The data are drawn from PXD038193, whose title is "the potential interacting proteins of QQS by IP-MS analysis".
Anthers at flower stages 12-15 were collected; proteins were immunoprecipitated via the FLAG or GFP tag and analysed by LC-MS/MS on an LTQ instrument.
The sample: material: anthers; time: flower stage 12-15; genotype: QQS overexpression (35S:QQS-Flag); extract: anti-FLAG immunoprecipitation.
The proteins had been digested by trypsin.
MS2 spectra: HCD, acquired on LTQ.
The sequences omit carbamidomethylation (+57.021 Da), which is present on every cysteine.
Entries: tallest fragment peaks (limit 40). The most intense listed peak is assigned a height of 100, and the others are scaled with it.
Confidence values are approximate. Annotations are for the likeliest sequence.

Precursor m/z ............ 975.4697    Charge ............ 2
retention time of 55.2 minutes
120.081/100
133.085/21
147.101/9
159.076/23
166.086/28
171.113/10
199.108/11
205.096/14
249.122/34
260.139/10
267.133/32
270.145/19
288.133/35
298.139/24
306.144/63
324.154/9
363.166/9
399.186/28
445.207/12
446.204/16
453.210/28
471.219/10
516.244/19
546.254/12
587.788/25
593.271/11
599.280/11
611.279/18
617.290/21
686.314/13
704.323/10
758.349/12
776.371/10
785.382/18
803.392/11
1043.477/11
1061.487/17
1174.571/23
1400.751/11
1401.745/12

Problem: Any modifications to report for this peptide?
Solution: Modifications to report: none.

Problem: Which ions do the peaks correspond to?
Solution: 120.081 [imm. F], 306.144 [y3-H2O], 249.122 [y2-H2O], 267.133 [y2], 166.086 [y1], 453.210 [y4-H2O], 399.186 [b4], 298.139 [int. PAE], 159.076 [int. AS], 1174.571 [b12], 617.290 [b6], 516.244 [int. PAEFA], 270.145 [b3], 611.279 [y6-H2O], 785.382 [b8-H2O], 1061.487 [b11], 205.096 [int. FG], 686.314 [b7-H2O], 445.207 [int. PAEF], 546.254 [b5], 758.349 [y7-H2O], 199.108 [b2], 599.280 [b6-H2O], 1043.477 [b11-H2O], 803.392 [b8], 171.113 [a2], 704.323 [b7], 471.219 [y4], 363.166 [int. GTFG], 324.154 [y3]

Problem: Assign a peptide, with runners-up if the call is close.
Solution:
1. TPAEFASVGSNIFGTFGTF	99%

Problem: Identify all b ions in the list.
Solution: b2, b3, b4, b5, b6, b7, b8, b11 and b12.

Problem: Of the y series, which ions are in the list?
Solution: y1, y2, y3 and y4.